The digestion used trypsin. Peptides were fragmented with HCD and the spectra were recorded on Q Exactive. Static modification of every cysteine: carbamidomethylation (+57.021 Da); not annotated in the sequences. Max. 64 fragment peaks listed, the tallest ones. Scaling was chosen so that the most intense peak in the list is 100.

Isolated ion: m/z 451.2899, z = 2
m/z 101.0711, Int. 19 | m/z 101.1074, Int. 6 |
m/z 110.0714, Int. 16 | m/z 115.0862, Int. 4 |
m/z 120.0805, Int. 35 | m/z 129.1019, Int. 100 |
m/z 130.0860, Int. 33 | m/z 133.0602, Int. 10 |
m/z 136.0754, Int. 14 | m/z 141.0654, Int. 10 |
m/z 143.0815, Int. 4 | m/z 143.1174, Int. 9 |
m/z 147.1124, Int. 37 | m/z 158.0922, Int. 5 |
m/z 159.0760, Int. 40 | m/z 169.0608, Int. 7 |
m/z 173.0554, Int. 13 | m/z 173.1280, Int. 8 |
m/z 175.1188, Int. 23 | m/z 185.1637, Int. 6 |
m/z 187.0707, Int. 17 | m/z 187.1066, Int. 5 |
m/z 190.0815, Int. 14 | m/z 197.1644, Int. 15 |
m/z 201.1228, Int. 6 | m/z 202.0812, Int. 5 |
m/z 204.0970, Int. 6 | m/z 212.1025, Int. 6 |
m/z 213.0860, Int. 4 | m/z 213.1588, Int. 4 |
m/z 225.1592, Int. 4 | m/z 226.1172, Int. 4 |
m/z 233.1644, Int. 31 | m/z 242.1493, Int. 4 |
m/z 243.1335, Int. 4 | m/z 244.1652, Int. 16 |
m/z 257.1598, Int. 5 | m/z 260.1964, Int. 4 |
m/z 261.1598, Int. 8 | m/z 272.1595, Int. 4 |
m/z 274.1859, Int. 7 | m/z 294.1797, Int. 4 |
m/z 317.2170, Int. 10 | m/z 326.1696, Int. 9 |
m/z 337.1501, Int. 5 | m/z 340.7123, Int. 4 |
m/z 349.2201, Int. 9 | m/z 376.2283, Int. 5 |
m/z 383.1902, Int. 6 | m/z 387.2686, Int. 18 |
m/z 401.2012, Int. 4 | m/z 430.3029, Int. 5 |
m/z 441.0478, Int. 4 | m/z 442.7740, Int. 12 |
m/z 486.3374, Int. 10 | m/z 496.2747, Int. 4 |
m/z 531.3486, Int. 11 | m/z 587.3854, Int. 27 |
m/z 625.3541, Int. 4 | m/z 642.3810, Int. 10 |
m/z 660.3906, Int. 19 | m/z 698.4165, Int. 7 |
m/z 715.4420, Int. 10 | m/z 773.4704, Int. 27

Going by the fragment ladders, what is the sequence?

For precursor m/z 451.2899 and charge 2+: neutral mass 900.565 Da.

y ions: C-terminus first, starting mass water plus a proton (19.018):
y1 147.1124: +128.0946 = K
y2 260.1964: +113.0840 = L/I
y3 317.2170: +57.0206 = G
y4 430.3029: +113.0859 = L/I
y6 660.3906: +230.0877 = a gap that could be E + T
y7 773.4704: +113.0798 = L/I
MH+ exceeds the last y ion by 128.10, corresponding to K

Result: KL<gap 230.0877>LGLK, incomplete where a mass is shown. L is written for L/I.

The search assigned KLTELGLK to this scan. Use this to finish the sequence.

230.0877 = TE (calculated 230.090)
The peptide's calculated mass is 900.564 Da.

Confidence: confident, 99%
Labelled peaks: a_1 (101.11), y_1-18 (129.10), y_1-17 (130.09), y_1 (147.11), b_2-17 (225.16), y_2 (260.20), y_3 (317.22), TELG internal (401.20), y_4 (430.30), parent-17(2+) (442.77), b_6-17 (625.35), b_6 (642.38), y_6 (660.39), y_7 (773.47)